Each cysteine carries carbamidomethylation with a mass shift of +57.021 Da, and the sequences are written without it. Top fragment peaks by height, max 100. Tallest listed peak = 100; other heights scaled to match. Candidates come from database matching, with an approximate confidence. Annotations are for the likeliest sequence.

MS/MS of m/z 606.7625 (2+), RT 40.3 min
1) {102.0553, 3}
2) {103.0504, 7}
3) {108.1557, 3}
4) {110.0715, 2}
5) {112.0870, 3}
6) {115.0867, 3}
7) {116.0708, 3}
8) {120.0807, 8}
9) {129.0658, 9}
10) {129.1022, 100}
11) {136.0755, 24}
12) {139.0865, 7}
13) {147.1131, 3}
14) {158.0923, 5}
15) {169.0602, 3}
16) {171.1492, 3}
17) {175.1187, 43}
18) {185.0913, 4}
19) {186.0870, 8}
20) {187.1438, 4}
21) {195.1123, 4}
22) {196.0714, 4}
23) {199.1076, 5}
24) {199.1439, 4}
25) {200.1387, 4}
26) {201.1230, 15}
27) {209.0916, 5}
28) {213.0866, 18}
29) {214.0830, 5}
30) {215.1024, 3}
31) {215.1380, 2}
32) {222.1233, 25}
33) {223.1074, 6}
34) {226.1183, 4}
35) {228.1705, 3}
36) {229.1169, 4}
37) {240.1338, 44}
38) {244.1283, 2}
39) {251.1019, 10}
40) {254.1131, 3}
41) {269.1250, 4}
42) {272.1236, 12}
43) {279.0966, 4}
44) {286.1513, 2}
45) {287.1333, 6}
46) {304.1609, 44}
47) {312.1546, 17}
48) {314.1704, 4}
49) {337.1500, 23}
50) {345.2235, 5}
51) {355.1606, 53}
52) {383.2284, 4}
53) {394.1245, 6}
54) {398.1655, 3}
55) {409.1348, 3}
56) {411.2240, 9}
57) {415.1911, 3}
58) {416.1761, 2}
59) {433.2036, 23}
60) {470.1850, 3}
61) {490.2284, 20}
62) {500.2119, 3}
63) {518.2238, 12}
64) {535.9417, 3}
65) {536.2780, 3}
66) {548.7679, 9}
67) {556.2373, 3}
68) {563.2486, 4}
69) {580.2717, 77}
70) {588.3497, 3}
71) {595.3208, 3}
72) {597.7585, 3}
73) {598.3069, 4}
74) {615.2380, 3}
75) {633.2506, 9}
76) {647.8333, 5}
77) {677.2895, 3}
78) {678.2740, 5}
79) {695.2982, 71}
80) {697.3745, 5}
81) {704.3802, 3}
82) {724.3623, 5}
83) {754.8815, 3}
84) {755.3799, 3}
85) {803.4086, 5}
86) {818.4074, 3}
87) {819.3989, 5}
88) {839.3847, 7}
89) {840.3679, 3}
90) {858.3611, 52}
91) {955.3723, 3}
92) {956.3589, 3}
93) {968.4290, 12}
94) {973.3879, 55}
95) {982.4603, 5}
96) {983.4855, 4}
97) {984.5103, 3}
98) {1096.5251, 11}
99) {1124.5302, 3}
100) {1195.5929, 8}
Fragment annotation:
- y1, 175.1187
- y2, 304.1609
- y3, 433.2036
- y4, 580.2717
- y5, 695.2982
- y6, 858.3611
- y7, 973.3879
- b2, 240.1338
- b3, 355.1606
- b4, 518.2238
- b5, 633.2506
- y1-NH3, 158.0923
- y2-H2O, 286.1513
- y2-NH3, 287.1333
- y3-H2O, 415.1911
- y3-NH3, 416.1761
- y4-NH3, 563.2486
- y5-H2O, 677.2895
- y5-NH3, 678.2740
- y7-H2O, 955.3723
- y7-NH3, 956.3589
- b2-H2O, 222.1233
- b2-NH3, 223.1074
- b3-H2O, 337.1500
- b4-H2O, 500.2119
- b4-NH3++, 251.1019
- b5-H2O, 615.2380
- a4, 490.2284
- p-H2O++, 597.7585
- KD internal, 244.1283
- DY internal, 279.0966
- DYD internal, 394.1245
- imm E, 102.0553
- imm R-NH3, 112.0870
- imm F, 120.0807
- imm Y, 136.0755
Best match: [Gln->pyro-Glu]-QKDYDFEER
Estimated confidence: 99%
Mods: cyclisation to pyroglutamate on the N-terminus
Monoisotopic mass: 1211.5095 Da
Bond coverage: 7 of 8
Protein match: Zinc finger matrin-type protein 2 (ZMAT2, Q96NC0)
Position in protein: 137-145
Organism: Homo sapiens
Residues the ladder does not order: Q1-K2

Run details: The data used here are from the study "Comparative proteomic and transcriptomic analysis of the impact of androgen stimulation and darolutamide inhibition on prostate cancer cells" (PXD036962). In terms of species, the sample is from Homo sapiens. Sample conditions: strain: VCaP; material: prostate cancer cell line. The digestion used trypsin. Fragmentation: HCD; instrument: Q Exactive Plus.